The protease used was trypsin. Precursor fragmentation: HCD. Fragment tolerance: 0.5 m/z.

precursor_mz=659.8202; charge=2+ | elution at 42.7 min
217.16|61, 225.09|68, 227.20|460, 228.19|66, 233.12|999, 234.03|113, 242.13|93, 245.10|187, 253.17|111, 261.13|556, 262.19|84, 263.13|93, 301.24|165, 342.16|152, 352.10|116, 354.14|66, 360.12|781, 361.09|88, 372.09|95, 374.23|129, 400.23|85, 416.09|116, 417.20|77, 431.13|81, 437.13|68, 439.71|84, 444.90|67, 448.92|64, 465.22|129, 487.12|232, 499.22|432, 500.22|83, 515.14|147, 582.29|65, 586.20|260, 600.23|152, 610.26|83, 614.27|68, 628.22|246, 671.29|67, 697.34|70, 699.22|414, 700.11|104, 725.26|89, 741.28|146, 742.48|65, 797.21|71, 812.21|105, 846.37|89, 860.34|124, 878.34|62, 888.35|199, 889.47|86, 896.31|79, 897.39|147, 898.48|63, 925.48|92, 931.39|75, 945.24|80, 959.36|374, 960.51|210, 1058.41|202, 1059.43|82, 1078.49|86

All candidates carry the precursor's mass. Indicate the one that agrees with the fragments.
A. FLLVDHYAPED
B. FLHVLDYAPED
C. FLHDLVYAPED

Choice A, FLLVDHYAPED. Matched fragment ions of the b and y series: 13 for A, 11 for B and 10 for C.

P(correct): 0.99
Peak identities:
mz,ion
233.12,a2
261.13,b2
263.13,y2
360.12,y3
361.09,y3 isotope
374.23,b3
431.13,y4
586.20,y10²⁺
697.34,a6
725.26,b6
846.37,y7
888.35,b7
889.47,b7 isotope
931.39,a8
945.24,y8
959.36,b8
960.51,b8 isotope
1058.41,y9
1059.43,y9 isotope